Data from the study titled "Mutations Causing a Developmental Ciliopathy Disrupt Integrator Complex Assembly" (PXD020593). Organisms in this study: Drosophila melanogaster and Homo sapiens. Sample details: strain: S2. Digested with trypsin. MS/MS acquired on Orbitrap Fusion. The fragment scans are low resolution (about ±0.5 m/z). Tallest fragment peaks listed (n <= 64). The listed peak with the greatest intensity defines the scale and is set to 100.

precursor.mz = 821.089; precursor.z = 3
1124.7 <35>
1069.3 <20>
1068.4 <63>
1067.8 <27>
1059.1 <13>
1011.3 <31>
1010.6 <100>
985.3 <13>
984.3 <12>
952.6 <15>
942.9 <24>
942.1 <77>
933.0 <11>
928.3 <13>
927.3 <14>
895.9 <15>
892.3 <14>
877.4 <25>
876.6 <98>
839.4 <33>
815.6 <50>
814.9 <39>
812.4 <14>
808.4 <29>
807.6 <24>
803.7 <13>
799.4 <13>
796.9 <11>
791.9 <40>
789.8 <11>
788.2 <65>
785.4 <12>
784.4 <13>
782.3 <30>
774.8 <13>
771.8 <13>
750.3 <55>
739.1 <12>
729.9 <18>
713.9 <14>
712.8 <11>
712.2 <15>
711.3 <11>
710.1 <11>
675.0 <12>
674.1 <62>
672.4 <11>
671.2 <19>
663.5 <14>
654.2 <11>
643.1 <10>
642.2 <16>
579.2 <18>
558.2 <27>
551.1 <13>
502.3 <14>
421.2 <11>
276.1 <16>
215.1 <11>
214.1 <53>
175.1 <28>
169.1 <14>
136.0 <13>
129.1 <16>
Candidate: VNIDHMHRPFTEAEILHVFR (0.99)
Modifications: none | Elemental formula: C111H169N33O29S | Monoisotopic mass: 2460.2485 Da | Share of listed intensity explained: 58% | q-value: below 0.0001 | Species: Drosophila melanogaster | Neutral mass: 2460.245 Da | Order not fixed by the main ion series: H7-R8, P9-E12, V18-F19
Annotation:
1124.7 <35> = y18(2+)
1069.3 <20> = unassigned
1068.4 <63> = y17(2+)
1067.8 <27> = unassigned
1059.1 <13> = unassigned
1011.3 <31> = unassigned
1010.6 <100> = y16(2+)
985.3 <13> = unassigned
984.3 <12> = y8
952.6 <15> = b16(2+)
942.9 <24> = unassigned
942.1 <77> = y15(2+)
933.0 <11> = unassigned
928.3 <13> = unassigned
927.3 <14> = unassigned
895.9 <15> = b15(2+)
892.3 <14> = unassigned
877.4 <25> = unassigned
876.6 <98> = y14(2+)
839.4 <33> = b14(2+)
815.6 <50> = unassigned
814.9 <39> = parent-H2O(3+)
812.4 <14> = unassigned
808.4 <29> = unassigned
807.6 <24> = unassigned
803.7 <13> = unassigned
799.4 <13> = unassigned
796.9 <11> = unassigned
791.9 <40> = unassigned
789.8 <11> = unassigned
788.2 <65> = y19(3+)
785.4 <12> = unassigned
784.4 <13> = y6
782.3 <30> = unassigned
774.8 <13> = b13(2+)
771.8 <13> = unassigned
750.3 <55> = y18(3+)
739.1 <12> = unassigned
729.9 <18> = y12(2+)
713.9 <14> = unassigned
712.8 <11> = unassigned
712.2 <15> = unassigned
711.3 <11> = unassigned
710.1 <11> = b6
675.0 <12> = unassigned
674.1 <62> = y16(3+)
672.4 <11> = y5 13C
671.2 <19> = y5
663.5 <14> = unassigned
654.2 <11> = y5-NH3
643.1 <10> = unassigned
642.2 <16> = unassigned
579.2 <18> = b5
558.2 <27> = y4
551.1 <13> = unassigned
502.3 <14> = b8(2+)
421.2 <11> = y3
276.1 <16> = unassigned
215.1 <11> = unassigned
214.1 <53> = b2
175.1 <28> = y1
169.1 <14> = unassigned
136.0 <13> = unassigned
129.1 <16> = unassigned